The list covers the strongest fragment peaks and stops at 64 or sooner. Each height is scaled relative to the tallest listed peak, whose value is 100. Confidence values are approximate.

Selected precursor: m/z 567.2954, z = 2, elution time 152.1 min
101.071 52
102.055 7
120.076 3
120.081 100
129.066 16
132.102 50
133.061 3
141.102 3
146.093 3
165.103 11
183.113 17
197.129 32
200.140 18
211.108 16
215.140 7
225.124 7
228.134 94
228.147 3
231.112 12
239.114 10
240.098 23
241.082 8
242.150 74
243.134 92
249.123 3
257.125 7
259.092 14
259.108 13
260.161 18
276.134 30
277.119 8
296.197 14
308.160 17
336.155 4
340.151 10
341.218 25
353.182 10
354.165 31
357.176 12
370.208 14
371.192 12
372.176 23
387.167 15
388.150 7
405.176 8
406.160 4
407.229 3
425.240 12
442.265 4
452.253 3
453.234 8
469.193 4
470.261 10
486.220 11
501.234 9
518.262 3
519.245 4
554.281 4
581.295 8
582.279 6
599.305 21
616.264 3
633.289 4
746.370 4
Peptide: LNLEEFQQL - 0.99
Formula: C51H80N12O17 | Backbone bonds with an ion: 7 of 8 | Precursor neutral mass: 1132.576 Da
Peak identities: 101.071 Q immonium; 102.055 E immonium; 120.081 F immonium; 132.102 y_1+; 200.140 a_2+; 211.108 b_2-NH3+; 228.134 b_2+; 241.082 int(EE-H2O); 242.150 y_2-H2O+; 243.134 y_2-NH3+; 249.123 int(EF-CO); 257.125 int(QQ); 259.092 int(EE); 259.108 int(EF-H2O); 260.161 y_2+; 276.134 int(FQ); 277.119 int(EF); 341.218 b_3+; 354.165 int(LEE-H2O); 357.176 int(NLE); 370.208 y_3-H2O+; 371.192 y_3-NH3+; 372.176 int(LEE); 387.167 int(EFQ-H2O); 388.150 int(EEF-H2O); 405.176 int(EFQ); 406.160 int(EEF); 442.265 a_4+; 452.253 b_4-H2O+; 453.234 b_4-NH3+; 470.261 b_4+; 486.220 int(NLEE); 518.262 y_4-NH3+; 519.245 int(LEEF); 581.295 b_5-H2O+; 582.279 b_5-NH3+; 599.305 b_5+; 746.370 b_6+

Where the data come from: Material from Homo sapiens was analysed. Experimental condition: material: brain microvessels; extract: tryptic peptides (FASP). Digestion was done with trypsin. The instrument in this experiment was Q Exactive HF; ions were fragmented by HCD.